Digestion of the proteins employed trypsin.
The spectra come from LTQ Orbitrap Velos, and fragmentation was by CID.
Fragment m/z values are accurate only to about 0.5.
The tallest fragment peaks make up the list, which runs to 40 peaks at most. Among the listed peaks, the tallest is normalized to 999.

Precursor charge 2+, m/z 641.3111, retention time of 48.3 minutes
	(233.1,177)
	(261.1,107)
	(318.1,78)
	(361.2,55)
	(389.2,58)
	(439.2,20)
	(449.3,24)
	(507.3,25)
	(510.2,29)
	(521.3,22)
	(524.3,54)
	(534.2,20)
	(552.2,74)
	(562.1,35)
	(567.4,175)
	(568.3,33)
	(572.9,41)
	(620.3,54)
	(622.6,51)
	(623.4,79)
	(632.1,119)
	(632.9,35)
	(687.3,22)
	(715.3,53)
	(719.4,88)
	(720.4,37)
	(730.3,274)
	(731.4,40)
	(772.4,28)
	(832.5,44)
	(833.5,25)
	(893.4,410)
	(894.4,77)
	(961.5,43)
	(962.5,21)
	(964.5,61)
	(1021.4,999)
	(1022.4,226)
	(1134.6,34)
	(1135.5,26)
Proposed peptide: FLGAYYGYAEK
Confidence: 0.99
Modifications: none
Molecular formula: C63H84N12O17
Monoisotopic mass: 1280.6077 Da
Intensity explained: 83%
Bond coverage: 8 of 10
Observed mass: 1280.608 Da
Ions assigned: y(9) = 1021.4 | y(7) = 893.4 | y(6) = 730.3 | y(9)+i = 1022.4 | a(2) = 233.1 | y(5) = 567.4 | prec-H2O²⁺ = 632.1 | b(2) = 261.1 | b(3) = 318.1 | y(7)+i = 894.4 | b(5) = 552.2 | y(8) = 964.5 | b(4) = 389.2 | a(4) = 361.2 | a(5) = 524.3 | b(6) = 715.3 | y(6)+i = 731.4 | y(10) = 1134.6 | y(5)+i = 568.3 | y(4) = 510.2 | b(7) = 772.4 | b(10) = 1135.5 | a(6) = 687.3 | b(5)-H2O = 534.2